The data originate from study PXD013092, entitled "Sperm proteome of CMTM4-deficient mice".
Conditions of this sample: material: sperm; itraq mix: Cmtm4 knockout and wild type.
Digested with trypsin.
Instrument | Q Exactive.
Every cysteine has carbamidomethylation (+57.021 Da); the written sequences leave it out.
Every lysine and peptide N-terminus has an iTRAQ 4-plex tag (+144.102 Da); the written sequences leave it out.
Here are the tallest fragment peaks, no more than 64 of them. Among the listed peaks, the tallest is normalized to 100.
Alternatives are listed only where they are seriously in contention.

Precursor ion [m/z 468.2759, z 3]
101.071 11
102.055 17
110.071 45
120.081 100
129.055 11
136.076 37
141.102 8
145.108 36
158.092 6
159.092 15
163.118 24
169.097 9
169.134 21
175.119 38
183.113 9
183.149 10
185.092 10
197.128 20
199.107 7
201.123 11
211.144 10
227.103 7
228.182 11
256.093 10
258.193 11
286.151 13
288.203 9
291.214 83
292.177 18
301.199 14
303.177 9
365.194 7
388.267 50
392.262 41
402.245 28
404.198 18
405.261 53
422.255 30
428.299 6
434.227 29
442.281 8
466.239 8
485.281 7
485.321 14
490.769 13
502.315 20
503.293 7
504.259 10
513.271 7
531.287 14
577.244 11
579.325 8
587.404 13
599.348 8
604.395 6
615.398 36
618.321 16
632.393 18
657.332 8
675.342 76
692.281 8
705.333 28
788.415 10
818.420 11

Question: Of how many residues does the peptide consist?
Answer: Number of residues: 11.

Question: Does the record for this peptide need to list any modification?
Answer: No, none to report.

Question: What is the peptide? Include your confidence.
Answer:
1. FLPLIGSEVQR	99%

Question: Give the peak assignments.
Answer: imm(Q) 101.071, imm(E) 102.055, imm(F) 120.081, tag ion 145.108, y1-NH3 158.092, y1 175.119, y2-NH3 286.151, b1 292.177, y2 303.177, y3 402.245, b2 405.261, b3 502.315, y4 531.287, a4 587.404, b4 615.398, y5 618.321, y6-H2O 657.332, y6 675.342

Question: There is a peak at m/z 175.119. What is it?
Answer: Ion: y1. m/z: 175.119. Corresponds to the last residue (R), charge 1+.

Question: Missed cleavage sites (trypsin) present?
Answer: The peptide contains none.

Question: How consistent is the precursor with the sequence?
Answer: Calculated m/z: 468.2773; error: -3.1 ppm.